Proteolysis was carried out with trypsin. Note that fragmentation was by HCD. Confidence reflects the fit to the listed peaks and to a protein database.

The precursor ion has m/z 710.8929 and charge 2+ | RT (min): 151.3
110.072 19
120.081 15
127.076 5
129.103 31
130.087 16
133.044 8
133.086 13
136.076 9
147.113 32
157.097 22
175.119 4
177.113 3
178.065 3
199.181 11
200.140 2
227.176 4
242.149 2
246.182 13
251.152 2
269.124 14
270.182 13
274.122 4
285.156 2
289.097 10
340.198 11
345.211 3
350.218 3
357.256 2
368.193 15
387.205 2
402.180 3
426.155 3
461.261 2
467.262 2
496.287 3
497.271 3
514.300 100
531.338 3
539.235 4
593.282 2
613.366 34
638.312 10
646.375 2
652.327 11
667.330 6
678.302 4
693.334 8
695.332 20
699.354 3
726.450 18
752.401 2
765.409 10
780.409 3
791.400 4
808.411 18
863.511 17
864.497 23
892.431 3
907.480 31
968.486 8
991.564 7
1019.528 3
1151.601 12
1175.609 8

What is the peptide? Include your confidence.
  (carb)-LIC(cam)QHIVPGNVK (prob. 0.99)

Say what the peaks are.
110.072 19 imm H
120.081 15 ?
127.076 5 ?
129.103 31 a1
130.087 16 y1-NH3
133.044 8 imm C(cam)
133.086 13 ?
136.076 9 ?
147.113 32 y1
157.097 22 b1
175.119 4 ?
177.113 3 ?
178.065 3 ?
199.181 11 ?
200.140 2 ?
227.176 4 ?
242.149 2 ?
246.182 13 y2
251.152 2 int. HI
269.124 14 int. PGN
270.182 13 b2
274.122 4 int. IC(cam)
285.156 2 ?
289.097 10 int. C(cam)Q
340.198 11 ?
345.211 3 ?
350.218 3 int. HIV
357.256 2 ?
368.193 15 int. VPGN
387.205 2 ?
402.180 3 int. IC(cam)Q
426.155 3 int. C(cam)QH
461.261 2 ?
467.262 2 ?
496.287 3 y9(2+)
497.271 3 y5-NH3
514.300 100 y5
531.338 3 ?
539.235 4 ?
593.282 2 ?
613.366 34 y6
638.312 10 ?
646.375 2 ?
652.327 11 ?
667.330 6 ?
678.302 4 b5-NH3
693.334 8 ?
695.332 20 b5
699.354 3 ?
726.450 18 y7
752.401 2 ?
765.409 10 ?
780.409 3 ?
791.400 4 ?
808.411 18 b6
863.511 17 y8
864.497 23 ?
892.431 3 ?
907.480 31 b7
968.486 8 ?
991.564 7 y9
1019.528 3 ?
1151.601 12 y10
1175.609 8 b10

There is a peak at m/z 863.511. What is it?
That's y8 at m/z 863.511, in other words the last 8 residues (HIVPGNVK), charge 1+.

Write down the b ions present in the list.
b1, b2, b5, b6, b7 and b10.

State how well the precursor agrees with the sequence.
The computed m/z is 710.8901; the error is therefore +3.9 ppm.